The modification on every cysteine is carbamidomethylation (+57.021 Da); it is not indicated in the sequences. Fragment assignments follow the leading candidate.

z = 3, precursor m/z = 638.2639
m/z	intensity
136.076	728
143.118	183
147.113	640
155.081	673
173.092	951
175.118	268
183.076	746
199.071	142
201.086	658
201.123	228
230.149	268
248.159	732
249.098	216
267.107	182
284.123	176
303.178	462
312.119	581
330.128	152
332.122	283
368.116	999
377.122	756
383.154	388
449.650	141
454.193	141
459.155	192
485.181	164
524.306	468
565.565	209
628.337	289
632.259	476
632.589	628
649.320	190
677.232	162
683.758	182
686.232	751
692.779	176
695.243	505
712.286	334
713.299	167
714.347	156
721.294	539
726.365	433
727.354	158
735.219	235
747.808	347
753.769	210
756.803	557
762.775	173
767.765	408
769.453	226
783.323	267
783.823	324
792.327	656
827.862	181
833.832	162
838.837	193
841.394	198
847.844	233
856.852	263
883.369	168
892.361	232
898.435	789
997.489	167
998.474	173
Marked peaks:
  136.08 imm. Y
  147.11 y1+
  173.09 a2+
  183.08 b2-H2O+
  201.09 b2+
  230.15 y2-H2O+
  248.16 y2+
  312.12 b3-H2O+
  330.13 b3+
  383.15 b4-H2O+
  454.19 b5-H2O+
  524.31 y4+
  632.26 precursor-H2O+++
  632.59 precursor-NH3+++
  692.78 y12++
  712.29 y13-H2O++
  721.29 y13++
  726.37 y6+
  735.22 b8-H2O+
  747.81 y14-H2O++
  756.80 y14++
  783.32 y15-H2O++
  783.82 y15-NH3++
  792.33 y15++
  841.39 y7+
  847.84 y16-H2O++
  856.85 y16++
  883.37 y17-H2O++
  892.36 y17++
  997.49 y9+
Best match: EAEAAGADYVGDSDYITK, carrying a calcium ion in place of two protons (+37.947 Da) at an undetermined site
Confidence in the match: 90%
From protein: Large ribosomal subunit protein uL1 (rplA, A0ABM5M3P5)
Residues: 86-103

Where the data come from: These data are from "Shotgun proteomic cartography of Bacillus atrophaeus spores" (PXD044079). Material from Bacillus atrophaeus ATCC 9372 was analysed. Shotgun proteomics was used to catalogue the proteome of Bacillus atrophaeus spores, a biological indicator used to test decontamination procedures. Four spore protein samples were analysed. Experimental condition: strain: ATCC 9372; material: spores; extract: SDS-PAGE single band, trypsin digest. The peptides come from proteins digested with trypsin. Source instrument: Q Exactive HF.